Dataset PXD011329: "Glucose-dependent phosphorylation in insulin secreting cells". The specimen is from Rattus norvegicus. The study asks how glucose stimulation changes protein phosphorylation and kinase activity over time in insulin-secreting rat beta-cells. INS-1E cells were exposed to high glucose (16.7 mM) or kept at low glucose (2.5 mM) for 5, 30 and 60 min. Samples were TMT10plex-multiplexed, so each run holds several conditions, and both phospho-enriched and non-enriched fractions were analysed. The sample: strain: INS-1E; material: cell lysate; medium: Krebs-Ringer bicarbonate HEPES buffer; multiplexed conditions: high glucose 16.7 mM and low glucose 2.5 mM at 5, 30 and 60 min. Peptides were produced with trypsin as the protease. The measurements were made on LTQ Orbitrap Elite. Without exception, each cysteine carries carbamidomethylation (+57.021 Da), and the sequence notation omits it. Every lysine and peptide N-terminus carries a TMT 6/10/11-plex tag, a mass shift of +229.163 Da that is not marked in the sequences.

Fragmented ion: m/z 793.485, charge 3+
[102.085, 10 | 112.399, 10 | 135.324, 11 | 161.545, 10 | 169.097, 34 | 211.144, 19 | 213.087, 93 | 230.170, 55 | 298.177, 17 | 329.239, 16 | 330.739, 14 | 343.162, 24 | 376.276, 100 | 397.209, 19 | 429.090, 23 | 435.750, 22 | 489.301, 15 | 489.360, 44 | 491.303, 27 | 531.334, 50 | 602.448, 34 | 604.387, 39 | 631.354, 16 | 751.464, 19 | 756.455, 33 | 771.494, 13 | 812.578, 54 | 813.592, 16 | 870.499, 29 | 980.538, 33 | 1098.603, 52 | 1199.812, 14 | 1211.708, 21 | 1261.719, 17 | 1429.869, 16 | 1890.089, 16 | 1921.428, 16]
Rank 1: TISPQNIDILQNPLLIK
ID confidence: firm
Chemical formula: C103[13C]8H190N24[15N]2O30; Theoretical neutral mass: 2377.4350 Da; Share of listed intensity explained: 48%; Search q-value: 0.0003; Observed mass: 2377.433 Da
Peaks accounted for:
376.276: y1
230.170: intact tag
812.578: y5
1098.603: b8
531.334: b3
489.360: y2
602.448: y3
756.455: b5
870.499: b6
343.162: internal NID
298.177: internal ISP
1890.089: b15